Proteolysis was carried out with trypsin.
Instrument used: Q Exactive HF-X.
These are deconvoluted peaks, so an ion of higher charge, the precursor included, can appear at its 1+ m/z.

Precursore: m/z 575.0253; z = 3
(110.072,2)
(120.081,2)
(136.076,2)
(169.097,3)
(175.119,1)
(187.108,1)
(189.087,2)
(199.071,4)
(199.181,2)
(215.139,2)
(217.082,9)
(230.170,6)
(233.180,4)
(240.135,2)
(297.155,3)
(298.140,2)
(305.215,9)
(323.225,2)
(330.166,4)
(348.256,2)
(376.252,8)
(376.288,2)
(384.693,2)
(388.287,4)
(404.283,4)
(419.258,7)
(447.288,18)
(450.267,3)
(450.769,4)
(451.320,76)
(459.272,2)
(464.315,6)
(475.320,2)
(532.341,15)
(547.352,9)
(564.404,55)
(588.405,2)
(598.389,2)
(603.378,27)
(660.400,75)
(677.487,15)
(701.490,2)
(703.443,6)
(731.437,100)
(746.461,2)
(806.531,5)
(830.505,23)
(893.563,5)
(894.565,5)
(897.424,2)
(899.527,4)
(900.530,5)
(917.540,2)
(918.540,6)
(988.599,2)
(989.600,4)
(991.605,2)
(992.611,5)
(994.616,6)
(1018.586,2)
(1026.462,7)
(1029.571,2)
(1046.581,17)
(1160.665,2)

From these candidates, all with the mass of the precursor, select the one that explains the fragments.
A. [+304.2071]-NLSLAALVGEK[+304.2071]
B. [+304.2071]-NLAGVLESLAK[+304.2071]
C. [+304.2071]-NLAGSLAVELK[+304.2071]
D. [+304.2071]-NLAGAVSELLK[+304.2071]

Selected: D, [+304.2071]-NLAGAVSELLK[+304.2071]. b and y ions matched in the spectrum: 4 for A, 5 for B, 6 for C and 14 for D.

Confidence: confident, 99%
Peak identities: 731.437 b5+, 451.320 y1+, 660.400 b4+, 564.404 y2+, 603.378 b3+, 830.505 b6+, 447.288 y5++, 1046.581 b8+, 532.341 b2+, 677.487 y3+, 217.082 int. SE, 305.215 whole tag, 419.258 b1+, 703.443 a5+, 894.565 y5+ isotope, 900.530 b7-H2O+ isotope, 893.563 y5+, 806.531 y4+, 899.527 b7-H2O+, 330.166 int. SEL, 199.071 int. SE-H2O, 169.097 int. VS-H2O, 189.087 int. SE-CO, 1018.586 a8+, 917.540 b7+, 187.108 int. VS